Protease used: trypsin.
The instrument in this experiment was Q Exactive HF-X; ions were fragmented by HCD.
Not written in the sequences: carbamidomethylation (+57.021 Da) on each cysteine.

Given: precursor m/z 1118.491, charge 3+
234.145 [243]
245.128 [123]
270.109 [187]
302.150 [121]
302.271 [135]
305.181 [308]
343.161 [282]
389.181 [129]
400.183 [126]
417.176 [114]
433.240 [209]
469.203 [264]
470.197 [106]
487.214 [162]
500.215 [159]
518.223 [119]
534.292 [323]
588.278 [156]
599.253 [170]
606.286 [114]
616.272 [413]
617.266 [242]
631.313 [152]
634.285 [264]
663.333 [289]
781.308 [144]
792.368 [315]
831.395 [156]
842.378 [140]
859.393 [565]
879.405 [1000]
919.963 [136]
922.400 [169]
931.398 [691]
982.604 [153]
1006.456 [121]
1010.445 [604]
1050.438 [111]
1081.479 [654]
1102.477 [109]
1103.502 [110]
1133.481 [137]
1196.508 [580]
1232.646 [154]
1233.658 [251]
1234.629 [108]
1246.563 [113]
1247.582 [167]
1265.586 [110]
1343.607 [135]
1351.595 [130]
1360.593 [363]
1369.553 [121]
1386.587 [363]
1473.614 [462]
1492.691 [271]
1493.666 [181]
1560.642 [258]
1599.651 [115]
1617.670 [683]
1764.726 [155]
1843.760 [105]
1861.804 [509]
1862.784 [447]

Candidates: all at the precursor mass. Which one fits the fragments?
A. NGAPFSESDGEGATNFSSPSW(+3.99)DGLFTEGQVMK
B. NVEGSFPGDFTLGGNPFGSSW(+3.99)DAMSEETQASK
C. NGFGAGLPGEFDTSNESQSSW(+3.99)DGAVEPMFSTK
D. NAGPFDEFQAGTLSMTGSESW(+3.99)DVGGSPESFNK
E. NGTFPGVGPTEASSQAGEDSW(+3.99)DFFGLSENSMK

NVEGSFPGDFTLGGNPFGSSW(+3.99)DAMSEETQASK, listed as B.

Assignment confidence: 90%
Fragment assignments: 234.145 (y2), 245.128 (internal FP), 270.109 (internal PGD), 302.150 (internal FPG), 305.181 (y3), 343.161 (b3), 389.181 (internal GSFP), 400.183 (b4), 417.176 (internal FPGD), 433.240 (y4), 469.203 (b5-H2O), 487.214 (b5), 518.223 (internal PGDFT), 534.292 (y5), 606.286 (a6), 616.272 (b6-H2O), 631.313 (internal PGDFTL), 634.285 (b6), 663.333 (y6), 792.368 (y7), 879.405 (y8), 922.400 (y17-H2O++), 931.398 (y17++), 1010.445 (y9), 1081.479 (y10), 1133.481 (b11-H2O), 1196.508 (y11), 1246.563 (b12-H2O), 1351.595 (y26-H2O++), 1360.593 (y26++), 1369.553 (y12-NH3), 1386.587 (y12), 1473.614 (y13), 1560.642 (y14), 1599.651 (y15-H2O), 1617.670 (y15), 1764.726 (y16), 1861.804 (y17)